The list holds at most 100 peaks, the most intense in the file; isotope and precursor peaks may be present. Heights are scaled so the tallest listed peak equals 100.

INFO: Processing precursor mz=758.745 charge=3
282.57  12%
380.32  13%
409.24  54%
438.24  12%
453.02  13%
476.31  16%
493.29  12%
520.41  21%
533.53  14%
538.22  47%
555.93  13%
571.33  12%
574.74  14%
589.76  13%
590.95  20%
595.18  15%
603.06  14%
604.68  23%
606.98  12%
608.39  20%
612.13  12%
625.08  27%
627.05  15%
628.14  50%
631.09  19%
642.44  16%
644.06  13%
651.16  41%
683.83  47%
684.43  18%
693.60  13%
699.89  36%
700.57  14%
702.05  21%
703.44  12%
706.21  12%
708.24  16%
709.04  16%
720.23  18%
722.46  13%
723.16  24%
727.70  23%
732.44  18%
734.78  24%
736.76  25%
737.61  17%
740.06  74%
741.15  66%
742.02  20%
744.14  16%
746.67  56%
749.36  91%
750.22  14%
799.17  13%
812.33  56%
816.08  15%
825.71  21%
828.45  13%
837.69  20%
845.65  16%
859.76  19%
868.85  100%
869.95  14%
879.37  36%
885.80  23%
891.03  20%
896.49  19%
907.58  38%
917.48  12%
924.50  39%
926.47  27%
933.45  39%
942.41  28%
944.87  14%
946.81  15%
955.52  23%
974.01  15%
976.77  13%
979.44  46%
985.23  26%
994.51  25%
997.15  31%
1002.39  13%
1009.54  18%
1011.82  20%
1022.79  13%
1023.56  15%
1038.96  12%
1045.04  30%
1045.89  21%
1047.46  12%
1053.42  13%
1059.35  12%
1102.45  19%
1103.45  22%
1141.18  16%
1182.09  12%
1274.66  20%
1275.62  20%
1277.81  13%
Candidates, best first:
* ALTPLQEEMAGLLQQIEVER[Label:13C(6)]: probable
Modifications: a heavy SILAC label on R20
Monoisotopic mass: 2273.2033 Da
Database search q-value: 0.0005
Source protein: Large ribosomal subunit protein mL46 (Mrpl46, Q9EQI8)
Species: Mus musculus
Observed mass: 2273.213 Da
Assignments: 409.24 is y3; 538.22 is y4; 651.16 is y5; 907.58 is y7; 946.81 is y16++; 571.33 is b11++; 628.14 is b12++; 684.43 is b13++; 812.33 is b15++; 868.85 is b16++; 933.45 is b17++; 1047.46 is b19++; 924.50 is b17-H2O++

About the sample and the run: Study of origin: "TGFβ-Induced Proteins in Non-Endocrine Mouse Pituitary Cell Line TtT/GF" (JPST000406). Sample organism: Mus musculus. Recorded for this sample: strain: TtT/GF; material: cultured cells; silac mix: vehicle (light) and SB431542 TGFβ receptor I inhibitor (heavy); fraction: fraction 2. Peptides were generated by digestion with trypsin. The instrument in this experiment was LTQ Orbitrap. Fragment tolerance: 0.5 m/z.